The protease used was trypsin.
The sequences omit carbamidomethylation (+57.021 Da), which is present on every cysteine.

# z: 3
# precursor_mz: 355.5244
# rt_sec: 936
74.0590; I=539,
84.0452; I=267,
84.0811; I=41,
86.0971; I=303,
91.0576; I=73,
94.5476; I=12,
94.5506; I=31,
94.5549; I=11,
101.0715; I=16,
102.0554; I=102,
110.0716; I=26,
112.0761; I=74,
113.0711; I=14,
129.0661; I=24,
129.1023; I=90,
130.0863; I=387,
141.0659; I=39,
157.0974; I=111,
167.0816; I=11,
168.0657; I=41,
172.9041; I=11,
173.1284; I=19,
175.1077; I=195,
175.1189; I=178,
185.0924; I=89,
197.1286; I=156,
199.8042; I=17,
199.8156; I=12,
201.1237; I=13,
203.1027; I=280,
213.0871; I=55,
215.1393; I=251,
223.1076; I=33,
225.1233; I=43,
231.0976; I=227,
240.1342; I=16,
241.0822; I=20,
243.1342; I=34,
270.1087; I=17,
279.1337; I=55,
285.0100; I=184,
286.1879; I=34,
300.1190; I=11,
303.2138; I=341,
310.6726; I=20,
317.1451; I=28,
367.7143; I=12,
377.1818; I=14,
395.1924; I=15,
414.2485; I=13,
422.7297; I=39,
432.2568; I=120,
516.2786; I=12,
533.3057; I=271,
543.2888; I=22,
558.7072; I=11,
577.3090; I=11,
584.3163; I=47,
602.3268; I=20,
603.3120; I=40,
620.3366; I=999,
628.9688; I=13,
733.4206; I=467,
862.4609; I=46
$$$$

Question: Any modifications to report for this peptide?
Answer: No, nothing to report.

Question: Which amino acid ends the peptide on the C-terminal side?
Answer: That is arginine (R).

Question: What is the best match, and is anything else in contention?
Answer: TTELSTEKR
Certainty: very strong

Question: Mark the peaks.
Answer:
y5	620.3366
a1	74.0590
y6	733.4206
y2	303.2138
imm(L/I)	86.0971
b2	203.1027
y4	533.3057
imm(E-H2O)	84.0452
EL-CO internal	215.1393
TE internal	231.0976
a2	175.1077
y1	175.1189
y3	432.2568
imm(E)	102.0554
b2-H2O	185.0924
TE-H2O internal	213.0871
y7	862.4609
EL-H2O internal	225.1233
imm(K-NH3)	84.0811
y5-NH3	603.3120
y7-H2O 2+	422.7297
EL internal	243.1342
y2-NH3	286.1879
y5 2+	310.6726
y5-H2O	602.3268
LS-CO internal	173.1284
LS internal	201.1237
y3-H2O	414.2485
y4-NH3	516.2786

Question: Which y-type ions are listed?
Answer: y1, y2, y3, y4, y5, y6 and y7.